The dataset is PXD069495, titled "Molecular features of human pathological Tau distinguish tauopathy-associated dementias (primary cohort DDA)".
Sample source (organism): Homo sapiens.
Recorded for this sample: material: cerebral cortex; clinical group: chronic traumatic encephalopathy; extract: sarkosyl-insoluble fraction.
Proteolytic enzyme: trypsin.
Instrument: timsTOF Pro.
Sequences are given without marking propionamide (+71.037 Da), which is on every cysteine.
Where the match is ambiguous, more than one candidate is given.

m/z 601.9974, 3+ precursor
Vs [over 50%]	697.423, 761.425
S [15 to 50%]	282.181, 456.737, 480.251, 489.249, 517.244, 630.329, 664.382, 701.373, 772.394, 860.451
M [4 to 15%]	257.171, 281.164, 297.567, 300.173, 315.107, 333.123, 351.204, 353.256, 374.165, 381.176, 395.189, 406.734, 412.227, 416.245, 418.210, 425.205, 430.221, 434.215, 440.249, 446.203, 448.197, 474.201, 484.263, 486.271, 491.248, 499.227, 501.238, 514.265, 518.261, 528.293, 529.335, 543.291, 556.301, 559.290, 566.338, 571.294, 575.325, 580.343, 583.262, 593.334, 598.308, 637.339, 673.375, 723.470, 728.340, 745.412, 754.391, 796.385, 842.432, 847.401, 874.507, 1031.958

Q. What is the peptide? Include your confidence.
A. AICSALAASALPALVM(+15.99)SK
Match confidence: 0.99

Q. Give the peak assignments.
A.
381.18: y3 +M(+15.99)SK
480.25: y4 +V
593.33: y5 +L
761.43: y7 +PA
874.51: y8 +L
446.20: b4
517.24: b5 +A
630.33: b6 +L
701.37: b7 +A
772.39: b8 +A
529.34: y5-CH4SO
575.33: y5-H2O
697.42: y7-CH4SO
499.23: b5-H2O
754.39: b8-H2O
418.21: a4
489.25: a5
673.38: a7
282.18: int(ALP)
333.12: int(CSA)

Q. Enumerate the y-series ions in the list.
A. y3, y4, y5, y7 and y8.

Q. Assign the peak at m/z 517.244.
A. Ion: b5. m/z: 517.244. Corresponds to the first 5 residues (AICSA), charge 1+.

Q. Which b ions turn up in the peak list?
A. b4, b5, b6, b7 and b8.